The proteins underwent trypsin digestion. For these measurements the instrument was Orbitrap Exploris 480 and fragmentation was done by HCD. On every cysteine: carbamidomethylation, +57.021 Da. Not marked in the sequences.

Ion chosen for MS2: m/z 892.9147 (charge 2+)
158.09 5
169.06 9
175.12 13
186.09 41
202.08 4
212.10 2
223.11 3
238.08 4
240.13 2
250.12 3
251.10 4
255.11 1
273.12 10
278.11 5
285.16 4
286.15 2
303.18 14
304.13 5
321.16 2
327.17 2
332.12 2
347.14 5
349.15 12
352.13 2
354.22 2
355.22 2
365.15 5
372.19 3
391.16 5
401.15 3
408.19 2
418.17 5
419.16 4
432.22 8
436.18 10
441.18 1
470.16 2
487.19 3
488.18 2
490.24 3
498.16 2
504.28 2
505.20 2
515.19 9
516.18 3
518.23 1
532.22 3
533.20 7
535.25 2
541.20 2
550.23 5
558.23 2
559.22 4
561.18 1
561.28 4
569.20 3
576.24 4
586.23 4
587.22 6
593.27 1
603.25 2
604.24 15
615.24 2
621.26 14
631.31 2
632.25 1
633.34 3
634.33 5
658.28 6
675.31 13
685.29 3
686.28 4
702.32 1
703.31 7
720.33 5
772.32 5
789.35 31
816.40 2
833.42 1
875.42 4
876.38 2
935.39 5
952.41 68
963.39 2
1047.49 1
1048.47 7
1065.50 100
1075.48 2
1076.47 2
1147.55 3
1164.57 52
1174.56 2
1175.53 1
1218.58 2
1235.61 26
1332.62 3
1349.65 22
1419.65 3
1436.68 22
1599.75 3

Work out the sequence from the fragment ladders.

The uncharged mass of the precursor at m/z 892.9147 (2+) is 1783.815 Da.

y ions in order from the C-terminus, measured from water plus a proton (19.018):
y1 175.12: +156.10 = R
y2 303.18: +128.06 = Q
y3 432.22: +129.04 = E
y5 675.31: +243.09 = a gap, perhaps D + Q, or E + N, or G + W
y6 789.35: +114.04 = N
y7 952.41: +163.06 = Y
y8 1065.50: +113.09 = L/I
y9 1164.57: +99.07 = V
y10 1235.61: +71.04 = A
y11 1349.65: +114.04 = N
y12 1436.68: +87.03 = S
y13 1599.75: +163.07 = Y
How far from the last y ion to MH+? 185.07 = a gap, perhaps A + N, or G + Q

b ladder as read from the N-terminus, with a proton (1.007) as the base:
b2 186.09: +185.08 = a gap, perhaps A + N, or G + Q
b3 349.15: +163.06 = Y
b4 436.18: +87.03 = S
b5 550.23: +114.05 = N
b6 621.26: +71.03 = A
b7 720.33: +99.07 = V
b8 833.42: +113.09 = L/I

Result: [185.08 Da]YSNAVLYN[243.09 Da]EQR, incomplete where a mass is shown. L stands for leucine or isoleucine, which have the same mass.

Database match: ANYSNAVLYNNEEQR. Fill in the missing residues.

AN accounts for the 185.08 gap (calc. 185.080).
NE accounts for the 243.09 gap (calc. 243.086).
The peptide's calculated mass is 1783.813 Da.

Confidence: 99%
Explained peaks: 158.09 (a2), 169.06 (b2-NH3), 175.12 (y1), 186.09 (b2), 202.08 (int SN), 223.11 (int YS-CO), 250.12 (int NY-CO), 251.10 (int YS), 255.11 (int SNA-H2O), 273.12 (int SNA), 278.11 (int NY), 285.16 (int NAV), 286.15 (y2-NH3), 303.18 (y2), 321.16 (a3), 332.12 (b3-NH3), 347.14 (int NYS-H2O), 349.15 (b3), 365.15 (int NYS), 372.19 (int SNAV), 408.19 (a4), 418.17 (b4-H2O), 419.16 (b4-NH3), 432.22 (y3), 436.18 (b4), 532.22 (b5-H2O), 533.20 (b5-NH3), 550.23 (b5), 593.27 (a6), 604.24 (b6-NH3), 621.26 (b6), 658.28 (y5-NH3), 675.31 (y5), 702.32 (b7-H2O), 703.31 (b7-NH3), 720.33 (b7), 772.32 (y6-NH3), 789.35 (y6), 816.40 (b8-NH3), 833.42 (b8), 935.39 (y7-NH3), 952.41 (y7), 1047.49 (y8-H2O), 1048.47 (y8-NH3), 1065.50 (y8), 1147.55 (y9-NH3), 1164.57 (y9), 1218.58 (y10-NH3), 1235.61 (y10), 1332.62 (y11-NH3), 1349.65 (y11), 1419.65 (y12-NH3), 1436.68 (y12), 1599.75 (y13)